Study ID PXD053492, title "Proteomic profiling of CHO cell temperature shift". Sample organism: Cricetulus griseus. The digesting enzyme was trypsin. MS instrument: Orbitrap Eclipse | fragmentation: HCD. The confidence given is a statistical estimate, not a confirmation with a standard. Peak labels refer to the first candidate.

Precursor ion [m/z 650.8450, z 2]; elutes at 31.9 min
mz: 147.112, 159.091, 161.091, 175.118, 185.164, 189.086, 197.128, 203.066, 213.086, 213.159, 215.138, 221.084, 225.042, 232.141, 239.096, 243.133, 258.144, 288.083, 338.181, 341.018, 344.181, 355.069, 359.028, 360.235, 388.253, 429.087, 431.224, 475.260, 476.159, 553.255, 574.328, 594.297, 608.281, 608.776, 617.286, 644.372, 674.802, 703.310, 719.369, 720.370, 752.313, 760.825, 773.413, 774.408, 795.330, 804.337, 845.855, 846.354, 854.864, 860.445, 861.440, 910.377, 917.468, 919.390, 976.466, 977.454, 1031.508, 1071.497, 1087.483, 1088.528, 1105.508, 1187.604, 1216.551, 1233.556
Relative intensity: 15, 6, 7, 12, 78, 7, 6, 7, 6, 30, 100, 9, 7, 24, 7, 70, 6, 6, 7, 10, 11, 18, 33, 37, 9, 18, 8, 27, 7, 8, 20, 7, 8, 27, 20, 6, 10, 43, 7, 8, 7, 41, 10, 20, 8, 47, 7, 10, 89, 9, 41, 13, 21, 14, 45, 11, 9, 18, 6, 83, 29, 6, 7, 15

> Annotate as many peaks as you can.
  147.112 y1+
  388.253 y3+
  644.372 y5+
  773.413 y6+
  860.445 y7+
  917.468 y8+
  1031.508 y9+
  1088.528 y10+
  1187.604 y11+
  594.297 y11++
  213.159 b2+
  258.144 y2-NH3+
  1071.497 y10-NH3+
  185.164 a2+

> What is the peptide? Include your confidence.
IVGNGSEQQLQK (confident)
Likely also present: LETSDGDQEDSAEVDKGR (3+, m/z 650.95): y1+ 175.118, y2+ 232.141, b2+ 243.133, b3+ 344.181, y3+ 360.235, y4+ 475.260, y5+ 574.328, y7+ 774.408, y8+ 861.440, y9+ 976.466, y10+ 1105.508